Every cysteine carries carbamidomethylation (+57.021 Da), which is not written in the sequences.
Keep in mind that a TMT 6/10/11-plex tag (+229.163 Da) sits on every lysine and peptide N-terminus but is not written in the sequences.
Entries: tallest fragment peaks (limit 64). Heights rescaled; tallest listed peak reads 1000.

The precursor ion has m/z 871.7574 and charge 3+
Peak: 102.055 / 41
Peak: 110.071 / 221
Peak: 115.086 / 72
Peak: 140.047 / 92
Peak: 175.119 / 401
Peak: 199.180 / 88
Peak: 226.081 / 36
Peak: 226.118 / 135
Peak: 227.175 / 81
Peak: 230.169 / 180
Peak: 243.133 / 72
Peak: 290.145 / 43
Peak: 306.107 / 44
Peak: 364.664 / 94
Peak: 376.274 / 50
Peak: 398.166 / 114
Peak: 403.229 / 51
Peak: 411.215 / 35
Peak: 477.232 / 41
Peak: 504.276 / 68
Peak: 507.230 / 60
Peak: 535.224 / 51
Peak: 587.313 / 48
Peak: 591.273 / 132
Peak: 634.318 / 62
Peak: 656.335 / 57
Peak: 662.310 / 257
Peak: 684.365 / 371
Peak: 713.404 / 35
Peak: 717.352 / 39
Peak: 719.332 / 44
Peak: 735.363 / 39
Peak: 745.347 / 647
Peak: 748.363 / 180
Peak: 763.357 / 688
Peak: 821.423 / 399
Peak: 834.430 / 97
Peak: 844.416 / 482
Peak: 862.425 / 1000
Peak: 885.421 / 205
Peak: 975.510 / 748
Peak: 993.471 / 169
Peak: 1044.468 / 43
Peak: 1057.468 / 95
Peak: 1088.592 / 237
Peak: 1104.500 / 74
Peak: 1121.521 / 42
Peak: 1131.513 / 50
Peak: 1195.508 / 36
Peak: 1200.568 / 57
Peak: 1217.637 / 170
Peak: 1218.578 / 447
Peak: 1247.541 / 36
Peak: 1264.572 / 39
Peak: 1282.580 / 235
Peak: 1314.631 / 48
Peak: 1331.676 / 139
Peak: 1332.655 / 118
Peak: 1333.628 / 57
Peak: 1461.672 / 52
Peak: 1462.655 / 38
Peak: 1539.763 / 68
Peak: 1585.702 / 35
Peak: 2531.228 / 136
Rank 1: SCNATVLLENPQGDHPM[+15.9949]TLDR, near certain, 99%
Molecular formula: C105[13C]4H178N31[15N]O38S2
Calculated monoisotopic mass: 2612.2526 Da
Share of listed intensity explained: 86%
Bond coverage: 16 of 20
Protein: Isoleucine--tRNA ligase, cytoplasmic (NEMVEDRAFT_v1g168885, A7SCA3)
Location: 1095-1115
Residues the ladder does not order: S1-C2, P11-Q12, G13-D14, P16-M17
Fragment ions:
* 102.055 = imm. E
* 110.071 = imm. H
* 175.119 = y(1)
* 199.180 = internal LL-CO
* 226.118 = internal PQ
* 227.175 = internal LL
* 230.169 = tag ion
* 243.133 = internal LE
* 290.145 = y(2)
* 398.166 = internal PQGD
* 403.229 = y(3)
* 477.232 = b(2)
* 504.276 = y(4)
* 535.224 = internal PQGDH
* 587.313 = y(5)-CH4SO
* 591.273 = b(3)
* 634.318 = a(4)
* 662.310 = b(4)
* 684.365 = y(6)-CH4SO
* 735.363 = a(5)
* 745.347 = b(5)-H2O
* 748.363 = y(6)
* 763.357 = b(5)
* 821.423 = y(7)-CH4SO
* 834.430 = a(6)
* 844.416 = b(6)-H2O
* 862.425 = b(6)
* 885.421 = y(7)
* 975.510 = b(7)
* 993.471 = y(9)-CH4SO
* 1057.468 = y(9)
* 1088.592 = b(8)
* 1217.637 = b(9)
* 1218.578 = y(11)-CH4SO
* 1264.572 = y(11)-H2O
* 1282.580 = y(11)
* 1331.676 = b(10)
* 1461.672 = y(13)-CH4SO
* 1539.763 = b(12)-NH3

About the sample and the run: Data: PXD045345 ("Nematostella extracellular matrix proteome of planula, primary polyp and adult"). The biological source of the sample is Nematostella vectensis. Conditions of this sample: material: decellularized mesoglea (extracellular matrix). Protease: trypsin. Measurements were performed with Q Exactive as the instrument.